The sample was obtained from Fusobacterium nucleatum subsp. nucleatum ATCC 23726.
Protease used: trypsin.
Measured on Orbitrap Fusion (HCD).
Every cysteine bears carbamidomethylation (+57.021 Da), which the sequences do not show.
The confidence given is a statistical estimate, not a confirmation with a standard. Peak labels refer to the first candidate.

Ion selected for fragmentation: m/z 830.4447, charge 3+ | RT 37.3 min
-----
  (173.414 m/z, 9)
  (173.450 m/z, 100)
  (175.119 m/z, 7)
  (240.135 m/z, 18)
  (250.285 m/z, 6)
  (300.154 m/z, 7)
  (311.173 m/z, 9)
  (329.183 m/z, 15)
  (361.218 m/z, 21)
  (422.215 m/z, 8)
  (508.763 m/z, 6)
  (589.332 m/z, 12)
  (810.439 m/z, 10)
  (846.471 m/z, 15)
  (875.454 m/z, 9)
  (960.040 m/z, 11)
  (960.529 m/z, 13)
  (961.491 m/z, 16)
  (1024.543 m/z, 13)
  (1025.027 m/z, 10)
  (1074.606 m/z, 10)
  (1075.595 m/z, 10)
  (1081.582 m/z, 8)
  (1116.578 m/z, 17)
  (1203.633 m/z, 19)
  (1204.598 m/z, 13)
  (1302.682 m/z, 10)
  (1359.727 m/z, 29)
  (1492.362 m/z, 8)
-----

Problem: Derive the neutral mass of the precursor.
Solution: The expression (m/z − 1.00728) × 3 evaluates to 2488.312 Da.

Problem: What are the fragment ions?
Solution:
175.119 → y1 +R
361.218 → y3 +SV
589.332 → y5 +IN(deam)
846.471 → y7 +KE
961.491 → y8 +D
1203.633 → y10 +EL
1302.682 → y11 +V
1359.727 → y12 +G
810.439 → y14^2 +FL
1024.543 → y18^2
1116.578 → y20^2 +AL
329.183 → b3 +EKA
240.135 → b2-18
311.173 → b3-18
300.154 → internal-LEG

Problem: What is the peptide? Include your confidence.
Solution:
1) EKALEGLEFLGVELDKEIN(deam)SVR, 98%

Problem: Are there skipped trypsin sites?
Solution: Missed after K2 and K16; count 2.

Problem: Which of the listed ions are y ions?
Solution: y1, y3, y5, y7, y8, y10, y11, y12, y14, y18 and y20.

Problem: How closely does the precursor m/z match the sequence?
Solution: The error is +2.5 ppm, given a calculated m/z of 830.4426.

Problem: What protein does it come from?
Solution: Acetate kinase (ackA, Q8RED7), residues 341 to 362.